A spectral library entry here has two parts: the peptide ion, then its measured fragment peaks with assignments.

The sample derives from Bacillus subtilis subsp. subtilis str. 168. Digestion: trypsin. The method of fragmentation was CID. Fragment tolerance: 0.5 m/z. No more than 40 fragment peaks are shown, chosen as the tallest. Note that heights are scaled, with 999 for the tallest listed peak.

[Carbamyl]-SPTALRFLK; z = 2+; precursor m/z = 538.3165
281.08 44
282.08 20
283.07 61
382.30 16 b4-H2O
400.41 21 b4
415.79 14
449.72 20
464.54 39
473.46 400 y8^2+
488.39 21
492.48 24
499.48 16
503.04 14
505.14 110
506.18 16
508.02 49
512.36 14
516.99 999
517.91 18
520.99 109
523.76 13
528.70 17
529.70 194 precursor-H2O^2+
530.43 50
563.45 28 y4
601.41 48
669.55 17
676.61 45 y5
728.49 15
747.61 36 y6
748.64 13 y6 M+1
757.20 39
758.06 14
799.53 23 b7-NH3
816.53 22 b7
848.67 24 y7
886.61 25
898.45 14
929.59 37 b8
930.68 14 b8 M+1
Reliability: fairly high